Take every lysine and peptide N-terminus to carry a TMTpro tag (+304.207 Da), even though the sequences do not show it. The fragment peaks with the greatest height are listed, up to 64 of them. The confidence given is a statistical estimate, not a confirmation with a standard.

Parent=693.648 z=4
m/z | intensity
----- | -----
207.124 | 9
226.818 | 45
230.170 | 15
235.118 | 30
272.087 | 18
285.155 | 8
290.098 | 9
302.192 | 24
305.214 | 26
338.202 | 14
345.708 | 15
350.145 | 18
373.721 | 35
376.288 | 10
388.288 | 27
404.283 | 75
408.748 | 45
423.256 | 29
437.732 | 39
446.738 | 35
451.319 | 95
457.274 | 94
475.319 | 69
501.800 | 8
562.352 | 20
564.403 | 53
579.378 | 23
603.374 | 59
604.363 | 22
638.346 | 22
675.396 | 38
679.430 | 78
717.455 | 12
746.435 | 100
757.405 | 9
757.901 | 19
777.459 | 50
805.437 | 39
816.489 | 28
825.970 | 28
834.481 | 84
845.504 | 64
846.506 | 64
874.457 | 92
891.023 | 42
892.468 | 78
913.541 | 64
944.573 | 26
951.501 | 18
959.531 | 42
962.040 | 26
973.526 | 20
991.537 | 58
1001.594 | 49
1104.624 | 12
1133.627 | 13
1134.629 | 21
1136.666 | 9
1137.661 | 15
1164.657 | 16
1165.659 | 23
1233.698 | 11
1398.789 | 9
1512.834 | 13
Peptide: VAQSDSVINGLKEENQK
Chance of being right: 99%
PTMs: only the fixed ones
Share of listed intensity explained: 42%
Cleavages seen: 11 of 16
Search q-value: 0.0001
Residues whose order the peaks leave open: S4-D5, G10-K12, E13-N15
Annotated peaks:
451.319  y1
579.378  y2
951.501  y5
777.459  y8^2
834.481  y9^2
891.023  y10^2
404.283  b1
475.319  b2
603.374  b3
805.437  b5
892.468  b6
991.537  b7
1104.624  b8
562.352  y2-NH3
825.970  y9-NH3^2
874.457  b6-H2O
973.526  b7-H2O
376.288  a1
272.087  internal-SDS-H2O
285.155  internal-ING
290.098  internal-SDS
717.455  internal-NGLK
305.214  intact tag
Probably mixed in: VAEAAVVGYPHDIK/3 at m/z 693.07, with y2 564.403, b3 604.363, b4 675.396, y3 679.430, b5 746.435, y4 816.489, b6 845.504, y5 913.541, b7 944.573, b8 1001.594, y7 1133.627, b9 1164.657

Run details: Protease for the digest: trypsin. Measurements were performed with Orbitrap Fusion Lumos as the instrument.